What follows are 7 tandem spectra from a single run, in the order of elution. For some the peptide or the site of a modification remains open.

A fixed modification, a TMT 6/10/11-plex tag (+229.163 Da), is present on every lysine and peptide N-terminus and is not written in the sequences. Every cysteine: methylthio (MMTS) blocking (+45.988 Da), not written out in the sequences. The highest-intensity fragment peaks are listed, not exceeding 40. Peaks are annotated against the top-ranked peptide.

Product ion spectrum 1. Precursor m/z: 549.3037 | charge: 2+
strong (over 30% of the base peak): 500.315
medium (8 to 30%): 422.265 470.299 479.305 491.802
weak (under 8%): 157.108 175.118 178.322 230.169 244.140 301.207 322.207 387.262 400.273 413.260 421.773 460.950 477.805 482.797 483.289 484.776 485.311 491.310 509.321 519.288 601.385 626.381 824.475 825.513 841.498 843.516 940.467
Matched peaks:
| m/z | ion |
|---|---|
| 175.118 | y1 |
| 301.207 | b1 |
| 400.273 | b2 |
| 322.207 | b4²⁺ |
| 157.108 | y1-H2O |
| 244.140 | y2-H3PO4 |
| 626.381 | b4-NH3 |
| 825.513 | b6-H3PO4 |
| 413.260 | b6-H3PO4²⁺ |
| 500.315 | precursor-H3PO4²⁺ |
| 230.169 | cleaved tag |
Sequence: AVSRLS[+79.9663]R - 85%
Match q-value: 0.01

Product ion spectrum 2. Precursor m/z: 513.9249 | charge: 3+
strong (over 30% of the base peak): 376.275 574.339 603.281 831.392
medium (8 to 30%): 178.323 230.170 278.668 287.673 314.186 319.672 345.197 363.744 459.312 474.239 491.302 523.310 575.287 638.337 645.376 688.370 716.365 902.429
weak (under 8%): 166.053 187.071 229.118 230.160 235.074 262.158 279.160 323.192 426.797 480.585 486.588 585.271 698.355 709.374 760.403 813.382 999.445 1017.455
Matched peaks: no assignments
Sequence: unassigned

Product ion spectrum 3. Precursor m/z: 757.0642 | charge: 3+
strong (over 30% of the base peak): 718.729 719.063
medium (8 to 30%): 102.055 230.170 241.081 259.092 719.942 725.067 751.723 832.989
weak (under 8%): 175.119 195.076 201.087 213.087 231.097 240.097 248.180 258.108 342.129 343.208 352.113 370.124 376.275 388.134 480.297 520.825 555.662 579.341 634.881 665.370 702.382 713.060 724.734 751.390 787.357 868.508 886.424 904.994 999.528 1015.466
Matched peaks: no assignments
Sequence: unidentified

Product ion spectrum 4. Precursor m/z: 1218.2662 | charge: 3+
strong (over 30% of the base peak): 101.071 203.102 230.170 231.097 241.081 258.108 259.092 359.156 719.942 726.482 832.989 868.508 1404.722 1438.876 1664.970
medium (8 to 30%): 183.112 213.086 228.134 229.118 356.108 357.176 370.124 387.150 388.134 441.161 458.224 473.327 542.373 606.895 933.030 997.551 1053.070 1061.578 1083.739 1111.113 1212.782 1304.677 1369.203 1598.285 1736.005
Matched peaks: no assignments
Sequence: unassigned

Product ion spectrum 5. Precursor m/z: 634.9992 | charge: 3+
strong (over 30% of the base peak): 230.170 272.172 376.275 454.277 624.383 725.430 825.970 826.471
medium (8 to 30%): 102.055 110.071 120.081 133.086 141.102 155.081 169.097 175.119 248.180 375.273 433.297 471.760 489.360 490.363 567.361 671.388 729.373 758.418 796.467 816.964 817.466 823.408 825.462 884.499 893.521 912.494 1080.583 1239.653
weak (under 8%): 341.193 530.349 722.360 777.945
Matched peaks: no assignments
Sequence: unidentified

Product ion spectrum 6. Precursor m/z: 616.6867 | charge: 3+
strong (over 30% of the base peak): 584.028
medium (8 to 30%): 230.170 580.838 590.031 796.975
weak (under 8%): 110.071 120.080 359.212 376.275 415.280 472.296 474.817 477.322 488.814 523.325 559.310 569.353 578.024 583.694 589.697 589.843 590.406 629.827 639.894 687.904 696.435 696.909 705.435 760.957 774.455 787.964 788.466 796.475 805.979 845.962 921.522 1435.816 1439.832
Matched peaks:
| m/z | ion |
|---|---|
| 376.275 | y1 |
| 477.322 | y2 |
| 590.406 | y3 |
| 705.435 | y4 |
| 359.212 | b1 |
| 472.296 | b2 |
| 415.280 | b3²⁺ |
| 488.814 | b4²⁺ |
| 629.827 | b6²⁺ |
| 774.455 | y5-H3PO4 |
| 921.522 | y6-H3PO4 |
| 639.894 | y7-H3PO4²⁺ |
| 696.435 | y8-H3PO4²⁺ |
| 523.325 | b5-H3PO4²⁺ |
| 580.838 | b6-H3PO4²⁺ |
| 687.904 | b8-H3PO4²⁺ |
| 584.028 | precursor-H3PO4³⁺ |
| 120.080 | imm. F |
| 230.170 | cleaved tag |
Sequence: ELKFS[+79.9663]DITK - 99%
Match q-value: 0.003

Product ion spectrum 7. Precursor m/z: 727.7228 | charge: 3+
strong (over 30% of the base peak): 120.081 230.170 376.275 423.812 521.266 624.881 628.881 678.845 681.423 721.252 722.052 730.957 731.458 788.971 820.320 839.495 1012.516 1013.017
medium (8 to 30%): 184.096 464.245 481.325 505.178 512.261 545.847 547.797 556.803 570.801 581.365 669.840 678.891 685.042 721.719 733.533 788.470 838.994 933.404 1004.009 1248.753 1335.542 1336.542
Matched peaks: no assignments
Sequence: unidentified

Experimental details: The sample was taken from Mus musculus. Sample details: strain: C57BL/6J; material: quadriceps muscle; extract: TiO2 phosphopeptide enrichment (acetyl-lysine flow-through); sex: female; mixed groups: young, aged, aged + Corylin, pooled reference. Proteins were cut into peptides with trypsin. Spectra were acquired on Orbitrap Fusion Lumos.